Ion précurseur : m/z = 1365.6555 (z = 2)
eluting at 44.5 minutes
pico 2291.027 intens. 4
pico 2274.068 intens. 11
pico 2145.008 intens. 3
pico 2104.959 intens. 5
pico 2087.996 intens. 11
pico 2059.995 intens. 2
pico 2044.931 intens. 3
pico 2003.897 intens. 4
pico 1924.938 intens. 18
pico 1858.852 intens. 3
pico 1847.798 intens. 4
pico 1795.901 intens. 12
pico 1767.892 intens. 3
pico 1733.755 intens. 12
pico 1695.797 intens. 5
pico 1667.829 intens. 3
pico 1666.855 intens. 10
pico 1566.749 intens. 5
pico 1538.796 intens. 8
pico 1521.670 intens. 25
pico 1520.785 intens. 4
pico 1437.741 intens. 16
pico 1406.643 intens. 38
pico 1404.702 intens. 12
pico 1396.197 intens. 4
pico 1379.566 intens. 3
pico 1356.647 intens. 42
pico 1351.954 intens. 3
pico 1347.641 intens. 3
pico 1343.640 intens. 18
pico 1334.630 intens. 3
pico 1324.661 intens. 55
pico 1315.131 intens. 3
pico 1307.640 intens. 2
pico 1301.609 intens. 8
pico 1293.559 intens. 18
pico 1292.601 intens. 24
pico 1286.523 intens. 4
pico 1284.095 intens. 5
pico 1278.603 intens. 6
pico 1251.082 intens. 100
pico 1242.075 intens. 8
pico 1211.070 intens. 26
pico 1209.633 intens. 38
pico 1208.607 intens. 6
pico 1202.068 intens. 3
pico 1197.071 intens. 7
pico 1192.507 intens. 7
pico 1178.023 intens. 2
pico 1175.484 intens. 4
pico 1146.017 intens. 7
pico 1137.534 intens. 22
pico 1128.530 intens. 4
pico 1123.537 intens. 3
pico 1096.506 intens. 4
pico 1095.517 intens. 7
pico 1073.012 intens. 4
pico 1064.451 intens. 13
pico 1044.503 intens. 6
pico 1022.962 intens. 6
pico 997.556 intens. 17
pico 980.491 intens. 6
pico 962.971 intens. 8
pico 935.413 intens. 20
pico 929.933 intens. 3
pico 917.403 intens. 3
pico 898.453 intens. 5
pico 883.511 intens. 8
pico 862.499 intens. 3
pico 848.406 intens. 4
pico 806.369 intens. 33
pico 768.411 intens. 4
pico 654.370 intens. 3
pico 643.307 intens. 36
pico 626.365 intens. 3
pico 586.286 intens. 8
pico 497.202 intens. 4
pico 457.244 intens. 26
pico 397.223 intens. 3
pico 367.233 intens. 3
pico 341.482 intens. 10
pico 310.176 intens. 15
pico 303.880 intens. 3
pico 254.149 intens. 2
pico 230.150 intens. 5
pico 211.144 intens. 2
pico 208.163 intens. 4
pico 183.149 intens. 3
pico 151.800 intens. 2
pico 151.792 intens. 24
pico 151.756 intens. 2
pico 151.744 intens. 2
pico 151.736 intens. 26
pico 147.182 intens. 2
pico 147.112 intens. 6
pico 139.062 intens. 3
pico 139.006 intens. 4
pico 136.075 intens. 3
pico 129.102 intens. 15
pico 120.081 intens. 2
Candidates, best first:
1. TKPIWTRNPDDITQEEYGEFYK (firm, 99%)
Elemental formula: C124H180N30O40
Precursor mass error: -0.3 ppm
Explained intensity: 79%
Backbone bonds with an ion: 19 of 21
Measured neutral mass: 2729.296 Da
Peak identities: 147.112 y1, 310.176 y2, 457.244 y3, 586.286 y4, 643.307 y5, 806.369 y6, 935.413 y7, 1064.451 y8, 1192.507 y9, 1293.559 y10, 1406.643 y11, 1521.670 y12, 1733.755 y14, 1847.798 y15, 2003.897 y16, 2104.959 y17, 2291.027 y18, 1146.017 y18++, 1251.082 y20++, 1315.131 y21++, 230.150 b2, 626.365 b5, 883.511 b7, 997.556 b8, 1209.633 b10, 1324.661 b11, 1437.741 b12, 1538.796 b13, 1666.855 b14, 1795.901 b15, 898.453 b15++, 1924.938 b16, 962.971 b16++, 2087.996 b17, 1044.503 b17++, 2145.008 b18, 1073.012 b18++, 2274.068 b19, 1137.534 b19++, 1211.070 b20++, 1292.601 b21++, 129.102 y1-H2O, 917.403 y7-H2O, 1175.484 y9-NH3, 1242.075 y20-H2O++, 1307.640 b11-NH3, 1520.785 b13-H2O, 1128.530 b19-H2O++, 1202.068 b20-H2O++, 1284.095 b21-NH3++, 1767.892 a15, 2059.995 a17, 1356.647 precursor-H2O++, 183.149 int PI-CO, 211.144 int PI, 397.223 int PIW, 497.202 int YGEF, 654.370 int PIWTR, 768.411 int PIWTRN, 120.081 imm F, 136.075 imm Y

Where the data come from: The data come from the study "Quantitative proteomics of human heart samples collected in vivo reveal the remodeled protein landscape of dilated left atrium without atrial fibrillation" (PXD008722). Sample: Homo sapiens. Experimental condition: material: right atrium biopsy; clinical group: mitral valve regurgitation; fraction: 2. The peptides result from digestion with trypsin. Fragment spectra were generated by HCD and measured on Q Exactive.